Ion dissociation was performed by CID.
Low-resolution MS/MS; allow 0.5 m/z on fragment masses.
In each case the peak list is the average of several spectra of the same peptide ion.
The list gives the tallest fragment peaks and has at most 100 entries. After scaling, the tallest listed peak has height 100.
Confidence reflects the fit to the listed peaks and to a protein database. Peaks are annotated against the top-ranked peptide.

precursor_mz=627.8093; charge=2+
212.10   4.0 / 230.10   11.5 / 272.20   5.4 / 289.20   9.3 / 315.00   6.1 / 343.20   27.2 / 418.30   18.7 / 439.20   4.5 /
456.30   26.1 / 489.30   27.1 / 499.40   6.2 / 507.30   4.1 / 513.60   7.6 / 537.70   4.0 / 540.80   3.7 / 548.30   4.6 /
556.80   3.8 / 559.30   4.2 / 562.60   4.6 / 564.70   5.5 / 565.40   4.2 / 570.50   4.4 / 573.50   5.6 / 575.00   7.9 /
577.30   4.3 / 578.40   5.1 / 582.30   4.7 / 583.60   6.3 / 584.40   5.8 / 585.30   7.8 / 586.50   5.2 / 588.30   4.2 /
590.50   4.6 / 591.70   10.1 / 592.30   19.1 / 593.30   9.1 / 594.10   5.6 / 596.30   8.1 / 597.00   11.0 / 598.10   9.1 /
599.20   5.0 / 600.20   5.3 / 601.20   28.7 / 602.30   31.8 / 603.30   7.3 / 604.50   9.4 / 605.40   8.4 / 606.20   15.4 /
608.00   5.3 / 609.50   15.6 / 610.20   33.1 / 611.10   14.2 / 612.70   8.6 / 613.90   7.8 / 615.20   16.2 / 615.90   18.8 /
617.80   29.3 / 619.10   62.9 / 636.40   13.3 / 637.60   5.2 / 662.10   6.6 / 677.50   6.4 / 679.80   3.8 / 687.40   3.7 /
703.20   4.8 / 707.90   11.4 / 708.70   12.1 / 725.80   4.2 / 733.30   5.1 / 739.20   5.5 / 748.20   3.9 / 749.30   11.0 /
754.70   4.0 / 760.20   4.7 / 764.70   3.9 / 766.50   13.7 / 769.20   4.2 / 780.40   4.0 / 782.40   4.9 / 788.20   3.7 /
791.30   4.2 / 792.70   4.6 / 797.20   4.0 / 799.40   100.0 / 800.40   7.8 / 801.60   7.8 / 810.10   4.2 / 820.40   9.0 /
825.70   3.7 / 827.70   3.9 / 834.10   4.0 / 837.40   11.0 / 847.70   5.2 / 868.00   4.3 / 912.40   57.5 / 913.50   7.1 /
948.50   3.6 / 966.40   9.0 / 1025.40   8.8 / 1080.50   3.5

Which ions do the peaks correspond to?
212.10 -> b2-H2O, 230.10 -> b2, 272.20 -> y2-NH3, 289.20 -> y2, 343.20 -> b3, 418.30 -> y3, 439.20 -> b4-NH3, 456.30 -> b4, 489.30 -> y4, 602.30 -> b5-NH3, 603.30 -> b5-NH3 M+1, 619.10 -> prec-H2O²⁺, 636.40 -> y5, 637.60 -> y5 M+1, 749.30 -> b6-NH3, 766.50 -> b6, 782.40 -> y6-NH3, 799.40 -> y6, 800.40 -> y6 M+1, 820.40 -> b7-NH3, 837.40 -> b7, 912.40 -> y7, 913.50 -> y7 M+1, 948.50 -> b8-H2O, 966.40 -> b8, 1080.50 -> b9

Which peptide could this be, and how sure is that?
DNILYFAENR (99%)